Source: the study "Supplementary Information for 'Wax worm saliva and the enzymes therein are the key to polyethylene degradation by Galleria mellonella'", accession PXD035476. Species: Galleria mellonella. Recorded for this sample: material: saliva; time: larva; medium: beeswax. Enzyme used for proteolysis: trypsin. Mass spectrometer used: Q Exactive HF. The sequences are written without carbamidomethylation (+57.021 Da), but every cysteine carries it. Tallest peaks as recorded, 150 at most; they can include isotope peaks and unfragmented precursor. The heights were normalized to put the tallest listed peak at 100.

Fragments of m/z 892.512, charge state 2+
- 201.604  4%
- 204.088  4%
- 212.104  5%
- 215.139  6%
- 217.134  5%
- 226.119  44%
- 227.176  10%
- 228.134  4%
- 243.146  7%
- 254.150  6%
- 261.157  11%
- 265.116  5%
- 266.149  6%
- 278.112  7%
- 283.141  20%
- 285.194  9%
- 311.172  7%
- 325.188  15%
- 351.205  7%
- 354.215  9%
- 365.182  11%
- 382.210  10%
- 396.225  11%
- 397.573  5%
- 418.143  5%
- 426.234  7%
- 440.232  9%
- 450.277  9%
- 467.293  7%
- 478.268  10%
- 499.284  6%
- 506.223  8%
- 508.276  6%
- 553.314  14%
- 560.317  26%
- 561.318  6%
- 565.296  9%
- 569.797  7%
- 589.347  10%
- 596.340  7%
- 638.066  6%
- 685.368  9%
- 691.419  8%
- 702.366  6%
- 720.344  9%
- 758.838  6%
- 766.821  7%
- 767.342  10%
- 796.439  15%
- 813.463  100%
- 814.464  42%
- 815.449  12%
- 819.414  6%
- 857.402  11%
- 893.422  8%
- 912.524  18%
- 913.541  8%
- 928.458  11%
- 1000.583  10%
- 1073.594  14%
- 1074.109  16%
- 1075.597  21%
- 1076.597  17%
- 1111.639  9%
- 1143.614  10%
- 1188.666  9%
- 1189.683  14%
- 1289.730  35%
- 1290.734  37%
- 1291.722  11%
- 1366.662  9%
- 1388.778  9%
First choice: LGPQVTLYVPGVWLNK (0.99)
Elemental formula: C86H134N20O21 | Theoretical neutral mass: 1783.0032 Da | Share of listed intensity explained: 53% | Bond coverage: 8 of 15 | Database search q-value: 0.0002 | Protein: Beta-galactosidase (LOC113517594, A0ABM3MGP1) | Species: Galleria mellonella | Order taken from the database: L1-Q4, P10-V12, W13-L14, N15-K16
Peak labels:
813.463  y7
814.464  y7 iso1
1290.734  y11 iso1
1289.730  y11
560.317  y4
1075.597  y9
283.141  int GPQ
912.524  y8
1076.597  y9 iso1
325.188  int PQV
796.439  y7-NH3
553.314  int PGVWL
261.157  y2
396.225  b4
478.268  b5-NH3
382.210  int GPQV
440.232  int PGVW
1388.778  y12
1188.666  y10
691.419  b7-H2O
243.146  y2-H2O
426.234  int PQVT
596.340  b6
254.150  int VPG
561.318  y4 iso1